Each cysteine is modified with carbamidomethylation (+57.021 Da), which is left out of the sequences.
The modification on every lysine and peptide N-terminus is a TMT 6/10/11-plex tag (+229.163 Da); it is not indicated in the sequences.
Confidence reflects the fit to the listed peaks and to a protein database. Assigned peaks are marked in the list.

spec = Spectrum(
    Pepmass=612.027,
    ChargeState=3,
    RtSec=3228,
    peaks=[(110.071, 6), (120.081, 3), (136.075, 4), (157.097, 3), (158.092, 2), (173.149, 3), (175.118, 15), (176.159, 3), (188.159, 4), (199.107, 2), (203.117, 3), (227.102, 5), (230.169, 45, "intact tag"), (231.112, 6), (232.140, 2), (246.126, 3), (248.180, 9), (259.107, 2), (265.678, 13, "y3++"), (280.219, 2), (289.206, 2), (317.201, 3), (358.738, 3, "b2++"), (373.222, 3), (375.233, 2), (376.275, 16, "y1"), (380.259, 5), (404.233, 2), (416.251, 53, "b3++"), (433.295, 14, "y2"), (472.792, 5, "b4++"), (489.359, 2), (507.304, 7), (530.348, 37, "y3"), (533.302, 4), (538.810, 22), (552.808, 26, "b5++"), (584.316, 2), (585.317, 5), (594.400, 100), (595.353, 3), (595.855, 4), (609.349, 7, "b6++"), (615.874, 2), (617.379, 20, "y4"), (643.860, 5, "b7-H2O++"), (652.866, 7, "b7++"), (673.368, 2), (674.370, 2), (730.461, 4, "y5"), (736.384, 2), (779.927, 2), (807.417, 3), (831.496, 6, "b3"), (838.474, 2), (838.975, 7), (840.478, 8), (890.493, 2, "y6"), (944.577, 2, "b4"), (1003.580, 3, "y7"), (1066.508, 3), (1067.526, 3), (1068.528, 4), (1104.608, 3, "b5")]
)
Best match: KEDLCISPGK
Probability correct: 99%
Elemental formula: C72[13C]12H143N16[15N]3O23S | Calculated mass: 1833.0639 Da | Explained intensity: 49% | Bond coverage: 8 of 9 | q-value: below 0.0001 | Protein's organism: Mus musculus | Neutral mass: 1833.059 Da | Order taken from the database: K1-E2

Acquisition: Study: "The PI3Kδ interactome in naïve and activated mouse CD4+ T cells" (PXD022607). The sample was taken from Mus musculus. The sample: material: CD4+ T cell blasts; extract: streptavidin affinity purification; mixed: p110δ-AviTag vs control pull-down, unstimulated vs TCR-stimulated. enzyme=trypsin. Which instrument and fragmentation? Q Exactive Plus and HCD.